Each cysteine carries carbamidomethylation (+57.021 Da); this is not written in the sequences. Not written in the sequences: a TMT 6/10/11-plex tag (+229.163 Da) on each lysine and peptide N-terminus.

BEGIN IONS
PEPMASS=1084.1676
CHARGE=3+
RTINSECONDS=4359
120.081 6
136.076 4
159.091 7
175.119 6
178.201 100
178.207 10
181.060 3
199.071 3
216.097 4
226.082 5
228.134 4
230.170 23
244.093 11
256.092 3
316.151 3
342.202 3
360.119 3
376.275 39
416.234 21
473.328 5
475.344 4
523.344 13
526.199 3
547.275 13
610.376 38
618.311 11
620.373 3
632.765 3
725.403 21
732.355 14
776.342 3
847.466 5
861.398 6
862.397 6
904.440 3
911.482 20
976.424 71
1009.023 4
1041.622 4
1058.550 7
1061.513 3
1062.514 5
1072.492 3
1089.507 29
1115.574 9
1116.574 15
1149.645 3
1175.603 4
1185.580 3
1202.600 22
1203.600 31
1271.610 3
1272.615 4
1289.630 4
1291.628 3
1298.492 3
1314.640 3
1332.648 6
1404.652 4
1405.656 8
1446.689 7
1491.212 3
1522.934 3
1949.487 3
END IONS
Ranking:
1) ADMANEDLLSDGTNENESGFWDSFK (0.99)
Formula: C134[13C]8H210N32[15N]2O51S
Calculated monoisotopic mass: 3249.4814 Da
Precursor error: -0.1 ppm
Intensity explained: 65%
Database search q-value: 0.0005
Neutral mass: 3249.481 Da
Residues whose order the peaks leave open: A1-D2, G12-S18
Ion assignments:
120.081 → imm. F
159.091 → imm. W
216.097 → internal-TN
226.082 → internal-NE-H2O
230.170 → tag ion
244.093 → internal-NE
316.151 → internal-LSD
342.202 → internal-DLL
376.275 → y1
416.234 → b2
523.344 → y2
547.275 → b3
610.376 → y3
618.311 → b4
725.403 → y4
732.355 → b5
861.398 → b6
862.397 → b6 isotope
911.482 → y5
976.424 → b7
1058.550 → y6
1061.513 → a8
1089.507 → b8
1115.574 → y7
1202.600 → b9
1203.600 → b9 isotope
1271.610 → b10-H2O
1272.615 → b10-H2O isotope
1289.630 → b10
1404.652 → b11

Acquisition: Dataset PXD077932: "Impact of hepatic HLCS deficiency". Species of origin: Mus musculus. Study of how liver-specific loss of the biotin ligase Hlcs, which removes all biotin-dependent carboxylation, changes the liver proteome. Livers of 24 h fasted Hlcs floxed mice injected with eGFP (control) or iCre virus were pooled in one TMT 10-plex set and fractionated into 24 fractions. Conditions of this sample: run type: fraction series; material: liver; genotype: Hlcs floxed; time: 24 h fasted; tmt mix: eGFP-injected control and iCre-injected Hlcs liver knockout; fraction: 15. Proteolysis was carried out with trypsin. MS2 spectra: HCD, acquired on Orbitrap Fusion Lumos.